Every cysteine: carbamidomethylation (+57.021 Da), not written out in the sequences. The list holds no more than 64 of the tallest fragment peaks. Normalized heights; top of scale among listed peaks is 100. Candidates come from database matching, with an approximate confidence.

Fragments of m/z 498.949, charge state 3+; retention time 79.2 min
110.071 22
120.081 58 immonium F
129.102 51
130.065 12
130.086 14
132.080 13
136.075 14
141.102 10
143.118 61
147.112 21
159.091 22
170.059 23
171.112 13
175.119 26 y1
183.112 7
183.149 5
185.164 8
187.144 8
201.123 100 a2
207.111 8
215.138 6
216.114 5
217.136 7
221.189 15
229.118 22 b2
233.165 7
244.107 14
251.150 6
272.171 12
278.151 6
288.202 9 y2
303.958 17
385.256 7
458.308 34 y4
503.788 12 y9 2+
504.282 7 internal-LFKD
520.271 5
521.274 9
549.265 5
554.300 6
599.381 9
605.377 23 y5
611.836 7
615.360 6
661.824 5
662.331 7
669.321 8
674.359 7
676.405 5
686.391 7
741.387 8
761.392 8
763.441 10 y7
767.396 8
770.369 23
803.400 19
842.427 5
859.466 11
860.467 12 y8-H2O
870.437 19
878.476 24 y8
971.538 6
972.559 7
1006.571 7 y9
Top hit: DLLFKDSAFGLLR
Estimated confidence: confident, 99%
Mods: none
Formula: C70H111N17O19
Matched intensity: 36%
Cleavages seen: 8 of 12
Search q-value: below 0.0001
From protein: Serotransferrin (Tf, Q921I1)
Organism: Mus musculus
Observed mass: 1493.825 Da
Order not fixed by the main ion series: D1-L2, L3-F4, S7-A8, G10-L11

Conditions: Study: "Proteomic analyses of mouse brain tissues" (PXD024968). Sample origin: Mus musculus. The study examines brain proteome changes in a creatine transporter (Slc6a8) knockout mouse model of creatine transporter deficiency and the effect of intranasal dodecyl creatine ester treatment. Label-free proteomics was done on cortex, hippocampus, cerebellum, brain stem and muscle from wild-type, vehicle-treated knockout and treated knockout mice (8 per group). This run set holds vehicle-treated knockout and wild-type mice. Tissue proteins run briefly into an SDS-PAGE gel, single band excised, trypsin digested; label-free shotgun LC-MS/MS on a Q Exactive HF; Mascot search against mouse SwissProt. Proteins were cut into peptides with trypsin. Run on Q Exactive HF, fragmented with HCD.